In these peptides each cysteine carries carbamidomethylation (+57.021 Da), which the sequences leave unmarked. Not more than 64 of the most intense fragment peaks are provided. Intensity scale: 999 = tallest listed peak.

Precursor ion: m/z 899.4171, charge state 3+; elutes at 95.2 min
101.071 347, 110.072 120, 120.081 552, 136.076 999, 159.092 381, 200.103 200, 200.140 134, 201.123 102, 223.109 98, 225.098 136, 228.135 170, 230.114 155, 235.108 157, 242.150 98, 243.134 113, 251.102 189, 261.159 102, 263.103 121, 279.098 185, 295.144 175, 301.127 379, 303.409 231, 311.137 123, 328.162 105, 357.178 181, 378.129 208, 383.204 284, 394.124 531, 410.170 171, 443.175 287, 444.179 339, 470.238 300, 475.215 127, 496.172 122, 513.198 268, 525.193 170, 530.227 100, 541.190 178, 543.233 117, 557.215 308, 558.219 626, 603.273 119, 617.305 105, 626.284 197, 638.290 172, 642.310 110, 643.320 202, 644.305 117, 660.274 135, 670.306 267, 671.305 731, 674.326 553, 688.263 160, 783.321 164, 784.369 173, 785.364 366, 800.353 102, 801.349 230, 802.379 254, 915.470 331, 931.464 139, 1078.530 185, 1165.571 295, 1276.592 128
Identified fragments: 136.076 = Y immonium | 674.326 = y6 | 120.081 = F immonium | 394.124 = b3 | 785.364 = y7-NH3 | 101.071 = Q immonium | 915.470 = y8 | 470.238 = y4 | 1165.571 = y10 | 383.204 = y3 | 513.198 = a4 | 802.379 = y7 | 801.349 = b6 | 378.129 = internal DDF | 200.103 = internal QA | 251.102 = a2 | 279.098 = b2 | 1078.530 = y9 | 541.190 = b4 | 295.144 = internal FF | 784.369 = y7-H2O | 410.170 = internal DFF | 228.135 = y2-H2O | 688.263 = b5 | 235.108 = internal FS | 230.114 = internal TQ | 225.098 = internal SH | 1276.592 = y11-NH3 | 263.103 = internal DF | 110.072 = H immonium | 328.162 = internal QAQ | 617.305 = y5 | 201.123 = internal LS | 261.159 = internal FL | 242.150 = internal LQ
Potential peptides:
- YDDFFLSSTQAQQSYLQGFSHNI (confidence 99%)
Modifications: none
Theoretical neutral mass: 2695.2191 Da
Share of listed intensity explained: 58%
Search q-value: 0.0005
Specificity: one end was not made by the enzyme
Order not shown by the fragments: Y1-D2, S7-Q13, H21-I23

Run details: Cleaved with trypsin. Tandem mass spectra were obtained by HCD.